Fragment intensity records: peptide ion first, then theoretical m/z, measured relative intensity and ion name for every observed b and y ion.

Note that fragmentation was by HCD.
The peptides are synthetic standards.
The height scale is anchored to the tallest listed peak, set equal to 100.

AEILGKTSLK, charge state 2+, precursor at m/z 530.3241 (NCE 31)
147.113 12 y1
201.087 76 b2
260.197 3 y2
314.171 42 b3
317.200 2 y6++
347.229 6 y3
373.742 12 y7++
427.255 3 b4
430.284 39 y8++
448.277 13 y4
494.806 9 y9++
576.372 7 y5
633.393 100 y6
746.477 92 y7
800.451 2 b8
859.561 47 y8
913.535 2 b9
988.604 3 y9

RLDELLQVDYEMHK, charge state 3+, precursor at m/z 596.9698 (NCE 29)
147.113 9 y1
284.172 12 y2
314.177 4 b5++
354.163 5 y5++
370.719 9 b6++
385.219 4 b3
411.676 5 y6++
415.212 10 y3
461.210 7 y7++
484.282 1 b8++
514.262 31 b4
544.255 6 y4
581.782 1 y9++
627.346 100 b5
707.318 18 y5
740.430 54 b6
822.345 44 y6
868.489 32 b7
921.413 38 y7
967.557 1 b8
1049.472 14 y8
1082.584 5 b9

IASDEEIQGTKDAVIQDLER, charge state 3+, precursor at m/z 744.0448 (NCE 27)
175.119 3 y1
185.128 29 b2
272.160 3 b3
387.211 2 y6++
417.246 4 y3
532.273 5 y4
593.825 2 y10++
644.307 2 b12++
645.273 3 b6
660.331 11 y5
672.859 6 y12++
679.825 2 b13++
729.360 2 b14++
736.889 6 y13++
758.357 2 b7
773.415 14 y6
793.431 8 y14++
857.952 7 y15++
872.484 5 y7
886.415 1 b8
922.473 10 y16++
943.521 4 y8
979.987 12 y17++
1023.503 100 y18++
1059.021 48 y19++
1186.643 2 y10
1344.712 5 y12
1457.712 1 b14
1472.770 2 y13

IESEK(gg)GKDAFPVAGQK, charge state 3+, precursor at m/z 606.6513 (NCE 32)
147.113 11 y1
243.134 40 b2
275.171 5 y2
300.179 21 y6++
330.166 3 b3
332.193 23 y3
373.713 2 y7++
403.230 41 y4
501.249 1 b8++
502.298 13 y5
536.767 1 b9++
559.304 3 y11++
599.351 100 y6
610.301 2 b10++
680.373 30 y12++
701.346 2 b5
743.880 4 b13++
744.894 9 y13++
746.420 15 y7
758.368 1 b6
788.410 94 y14++
817.457 12 y8
852.931 52 y15++
932.484 20 y9
1060.579 6 y10
1072.527 4 b9
1117.600 20 y11
1219.595 4 b10
1359.738 2 y12

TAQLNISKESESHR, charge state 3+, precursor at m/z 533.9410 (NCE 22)
173.092 28 b2
301.151 11 b3
480.231 6 y8++
528.278 44 b5
536.785 6 b10++
593.794 28 y10++
650.336 50 y11++
714.365 100 y12++
749.884 11 y13++

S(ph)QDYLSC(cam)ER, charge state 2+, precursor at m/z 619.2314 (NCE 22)
175.119 5 y1
296.064 9 b2
304.162 6 y2
411.091 15 b3
414.189 2 y6++
464.192 19 y3
471.703 2 y7++
535.732 2 y8++
551.224 100 y4
574.154 16 b4
664.308 65 y5
687.239 5 b5
774.271 1 b6
827.372 72 y6
942.399 47 y7

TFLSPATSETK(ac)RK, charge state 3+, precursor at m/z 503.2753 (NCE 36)
147.113 3 y1
249.123 33 b2
303.214 3 y2
362.207 3 b3
395.725 3 y6++
446.248 19 y7++
449.239 1 b4
473.319 3 y3
481.767 15 y8++
530.293 100 y9++
573.809 37 y10++
574.367 10 y4
630.351 7 y11++
703.410 13 y5
790.442 33 y6
891.489 45 y7
962.527 29 y8
1059.579 17 y9
1146.611 3 y10

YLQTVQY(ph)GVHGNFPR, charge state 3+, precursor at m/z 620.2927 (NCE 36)
175.119 44 y1
272.172 38 y2
277.155 7 b2
364.185 33 y6++
419.240 10 y3
533.283 8 y4
563.745 25 y9++
590.305 100 y5
677.309 28 y11++
727.363 87 y6
727.832 20 y12++
826.432 7 y7
883.453 61 y8
976.418 8 b7
1126.483 42 y9
1353.610 7 y11

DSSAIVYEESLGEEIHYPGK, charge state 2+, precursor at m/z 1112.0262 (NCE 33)
147.113 8 y1
203.066 9 b2
204.134 16 y2
290.098 13 b3
301.187 96 y3
361.135 100 b4
464.250 39 y4
474.219 66 b5
573.288 28 b6
601.309 29 y5
714.393 12 y6
736.351 9 b7
843.436 9 y7
865.394 4 b8
972.479 3 y8
994.436 4 b9
1029.500 30 y9
1142.584 4 y10
1229.616 14 y11
1358.659 13 y12
1487.701 4 y13
1650.765 12 y14
1749.833 4 y15

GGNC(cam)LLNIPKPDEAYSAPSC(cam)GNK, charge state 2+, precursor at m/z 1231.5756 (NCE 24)
318.177 9 y3
478.208 6 y4
615.292 8 b6
662.293 90 y6
729.335 8 b7
733.330 16 y7
820.362 18 y8
842.419 69 b8
924.433 10 y17++
980.975 9 y18++
983.425 9 y9
1054.462 10 y10
1067.567 5 b10
1117.533 9 y20++
1158.523 17 b22++
1174.554 6 y21++
1183.505 17 y11
1279.646 22 b12
1395.584 31 y13
1620.732 100 y15
1729.821 8 b16
1800.859 30 b17
1847.859 12 y17

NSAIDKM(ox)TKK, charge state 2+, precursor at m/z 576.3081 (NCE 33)
147.113 66 y1
202.082 100 b2
273.119 79 b3
275.208 16 y2
376.255 17 y3
475.771 18 y8++
519.287 51 y9++
651.386 25 y5
766.413 59 y6
879.497 61 y7
950.534 54 y8
1005.503 26 b9